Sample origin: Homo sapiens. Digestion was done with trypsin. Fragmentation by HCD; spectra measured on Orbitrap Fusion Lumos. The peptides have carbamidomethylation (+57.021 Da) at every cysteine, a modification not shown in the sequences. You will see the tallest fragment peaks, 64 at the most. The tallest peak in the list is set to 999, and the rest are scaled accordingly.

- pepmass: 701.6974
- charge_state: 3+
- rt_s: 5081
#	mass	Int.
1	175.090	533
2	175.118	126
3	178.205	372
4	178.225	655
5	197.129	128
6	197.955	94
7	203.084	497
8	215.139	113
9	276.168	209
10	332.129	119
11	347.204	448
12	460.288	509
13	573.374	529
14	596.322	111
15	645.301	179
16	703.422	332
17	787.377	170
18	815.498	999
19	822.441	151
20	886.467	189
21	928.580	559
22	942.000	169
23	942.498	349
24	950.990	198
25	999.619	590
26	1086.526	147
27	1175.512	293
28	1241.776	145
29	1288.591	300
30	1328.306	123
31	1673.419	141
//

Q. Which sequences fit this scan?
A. AMEGAGTDEK[+114.0429]ALIEILATR (99%)

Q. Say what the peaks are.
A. 175.090 a2, 175.118 y1, 203.084 b2, 276.168 y2, 332.129 b3, 347.204 y3, 460.288 y4, 573.374 y5, 815.498 y7, 822.441 y14^2, 886.467 y16^2, 928.580 y8, 942.000 y17-H2O^2, 942.498 y17-NH3^2, 950.990 y17^2, 999.619 y9, 1175.512 b11, 1241.776 y10, 1288.591 b12

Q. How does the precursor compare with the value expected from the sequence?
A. The m/z calculates to 701.6965, so the error is +1.2 ppm.

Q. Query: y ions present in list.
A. y1, y2, y3, y4, y5, y7, y8, y9, y10, y14, y16 and y17.